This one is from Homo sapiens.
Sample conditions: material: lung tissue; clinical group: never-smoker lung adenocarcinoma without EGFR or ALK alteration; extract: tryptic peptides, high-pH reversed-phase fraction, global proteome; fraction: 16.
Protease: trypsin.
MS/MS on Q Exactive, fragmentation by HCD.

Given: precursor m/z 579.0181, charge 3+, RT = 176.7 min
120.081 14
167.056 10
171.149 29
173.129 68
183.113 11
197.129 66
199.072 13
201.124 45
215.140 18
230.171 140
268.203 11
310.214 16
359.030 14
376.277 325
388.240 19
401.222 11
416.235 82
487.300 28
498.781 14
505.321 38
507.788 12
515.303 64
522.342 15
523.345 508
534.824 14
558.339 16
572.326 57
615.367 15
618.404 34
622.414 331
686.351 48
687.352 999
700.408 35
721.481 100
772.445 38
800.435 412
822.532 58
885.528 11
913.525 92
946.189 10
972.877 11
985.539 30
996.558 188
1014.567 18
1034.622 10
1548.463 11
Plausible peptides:
  (tmt)-GEVGDILTVVFK(tmt) (99%)
Modified residues: a TMT 6/10/11-plex tag on the N-terminus and a TMT 6/10/11-plex tag on K12
Chemical formula: C75[13C]8H137N15[15N]2O22
Monoisotopic mass: 1734.0333 Da
Precursor mass error: -0.5 ppm
Backbone bonds with an ion: 10 of 11
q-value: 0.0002
From protein: Hephaestin (HEPH, Q9BQS7)
Position in protein: 816-827
Order not fixed by the main ion series: G1-E2
Peak annotations:
* 376.277 = y1
* 523.345 = y2
* 622.414 = y3
* 721.481 = y4
* 822.532 = y5
* 416.235 = b2
* 515.303 = b3
* 572.326 = b4
* 687.352 = b5
* 800.435 = b6
* 913.525 = b7
* 1014.567 = b8
* 996.558 = b8-H2O
* 388.240 = a2
* 772.445 = a6
* 885.528 = a7
* 173.129 = internal-TV-CO
* 183.113 = internal-TV-H2O
* 197.129 = internal-LT-H2O
* 201.124 = internal-TV
* 215.140 = internal-LT
* 120.081 = imm F
* 230.171 = cleaved tag